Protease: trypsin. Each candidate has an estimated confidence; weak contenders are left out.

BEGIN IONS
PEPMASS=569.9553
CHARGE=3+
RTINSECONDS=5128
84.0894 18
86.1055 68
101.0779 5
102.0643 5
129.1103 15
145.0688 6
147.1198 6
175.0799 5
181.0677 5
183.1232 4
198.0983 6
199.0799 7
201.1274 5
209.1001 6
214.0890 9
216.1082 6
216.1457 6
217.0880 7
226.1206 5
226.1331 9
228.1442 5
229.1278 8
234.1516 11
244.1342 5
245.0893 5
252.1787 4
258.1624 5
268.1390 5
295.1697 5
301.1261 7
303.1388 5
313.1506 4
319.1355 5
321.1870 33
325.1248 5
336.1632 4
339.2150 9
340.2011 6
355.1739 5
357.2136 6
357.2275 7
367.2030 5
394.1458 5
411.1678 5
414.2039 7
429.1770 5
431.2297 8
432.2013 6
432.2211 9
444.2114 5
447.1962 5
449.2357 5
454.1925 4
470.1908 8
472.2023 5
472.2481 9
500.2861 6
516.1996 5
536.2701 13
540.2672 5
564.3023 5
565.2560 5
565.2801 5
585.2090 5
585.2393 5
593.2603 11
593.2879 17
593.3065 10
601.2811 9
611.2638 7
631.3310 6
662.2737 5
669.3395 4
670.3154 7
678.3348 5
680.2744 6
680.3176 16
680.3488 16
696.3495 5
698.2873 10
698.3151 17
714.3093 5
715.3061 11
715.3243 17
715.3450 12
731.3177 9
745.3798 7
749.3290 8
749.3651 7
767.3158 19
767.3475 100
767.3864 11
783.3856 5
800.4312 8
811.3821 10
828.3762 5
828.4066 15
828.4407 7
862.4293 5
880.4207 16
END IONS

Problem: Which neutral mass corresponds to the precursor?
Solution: The calculation (m/z − 1.00728) × 3 returns 1706.844 Da.

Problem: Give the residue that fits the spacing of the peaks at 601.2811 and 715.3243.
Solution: They sit 114.0432 apart, and that matches asparagine (N) (residue mass 114.0429).

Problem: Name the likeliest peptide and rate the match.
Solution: DKLDENLLSSGSQSSK
Confidence in the match: 99%
Could also be: n/a

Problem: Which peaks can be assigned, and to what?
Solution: 767.3475 y8, 715.3243 b6, 593.2879 y6, 680.3176 y7, 880.4207 y9, 828.4066 b7, 536.2701 y5, 811.3821 b7-NH3, 698.2873 b6-NH3, 472.2481 b4, 601.2811 b5, 431.2297 y4-H2O, 749.3290 y8-H2O, 357.2136 b3, 432.2013 y4-NH3, 449.2357 y4, 472.2023 internal LDEN, 226.1206 b2-H2O, 862.4293 y9-H2O

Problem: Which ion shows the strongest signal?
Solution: m/z 767.3475 is assigned as y8, that is, the last 8 residues (SSGSQSSK), charge 1+.

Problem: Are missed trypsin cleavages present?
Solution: After K2; 1 in total.

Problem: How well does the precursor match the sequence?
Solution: The m/z calculates to 569.9514, so the error is +6.9 ppm.